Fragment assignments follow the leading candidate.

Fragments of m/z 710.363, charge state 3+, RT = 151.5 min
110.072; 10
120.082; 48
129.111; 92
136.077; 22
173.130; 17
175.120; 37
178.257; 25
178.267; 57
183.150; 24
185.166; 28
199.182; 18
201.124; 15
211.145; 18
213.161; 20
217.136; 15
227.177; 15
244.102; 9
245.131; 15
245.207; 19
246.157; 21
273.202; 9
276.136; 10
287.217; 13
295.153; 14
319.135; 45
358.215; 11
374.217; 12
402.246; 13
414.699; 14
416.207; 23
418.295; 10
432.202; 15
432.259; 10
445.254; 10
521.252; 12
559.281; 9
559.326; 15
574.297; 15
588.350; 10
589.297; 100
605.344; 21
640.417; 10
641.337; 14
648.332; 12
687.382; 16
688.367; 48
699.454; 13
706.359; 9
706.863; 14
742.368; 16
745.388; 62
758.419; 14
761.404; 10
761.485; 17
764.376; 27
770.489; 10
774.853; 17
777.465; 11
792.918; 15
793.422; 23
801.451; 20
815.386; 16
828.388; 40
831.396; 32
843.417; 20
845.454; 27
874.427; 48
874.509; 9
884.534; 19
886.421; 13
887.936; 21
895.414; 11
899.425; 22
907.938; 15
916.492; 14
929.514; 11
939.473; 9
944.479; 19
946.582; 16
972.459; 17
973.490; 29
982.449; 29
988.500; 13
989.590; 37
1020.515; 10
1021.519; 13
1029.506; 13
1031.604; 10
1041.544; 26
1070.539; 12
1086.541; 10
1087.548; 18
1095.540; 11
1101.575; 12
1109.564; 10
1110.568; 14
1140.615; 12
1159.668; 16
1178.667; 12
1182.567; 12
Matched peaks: 175.120 = y1, 246.157 = y2, 559.281 = y5, 828.388 = y8, 414.699 = y8++, 899.425 = y9, 1109.564 = y11, 213.161 = b2, 559.326 = b6, 745.388 = b8, 1020.515 = b10, 185.166 = a2, 120.082 = Imm-F, 1110.568 = y11 isotope
Candidate: LVAAGFGEFQPIAPGDTPDAR
Confidence in the match: 0.99
Modified residues: none; Molecular formula: C96H145N25O30; Protein match: Probable outer membrane protein (RHE_CH03512, Q2K4G8); Residues: 310-330; Neutral mass: 2128.067 Da
Probable co-eluting peptide: FPLILGGDHSLSMGSVSGMAR [z=3] - 245.131 = b2, 358.215 = b3, 521.252 = y5, 764.376 = y8, 895.414 = y9, 982.449 = y10, 1095.540 = y11, 1182.567 = y12

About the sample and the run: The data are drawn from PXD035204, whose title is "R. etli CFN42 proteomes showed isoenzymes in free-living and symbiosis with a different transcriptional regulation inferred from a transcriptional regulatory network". Source species: Rhizobium etli CFN 42. Sample details: strain: CFN42; material: bacteroids from root nodules; setting: symbiosis with Phaseolus vulgaris; time: 18 days post-inoculation. The digestion used trypsin. Instrument: LTQ; fragmentation: HCD.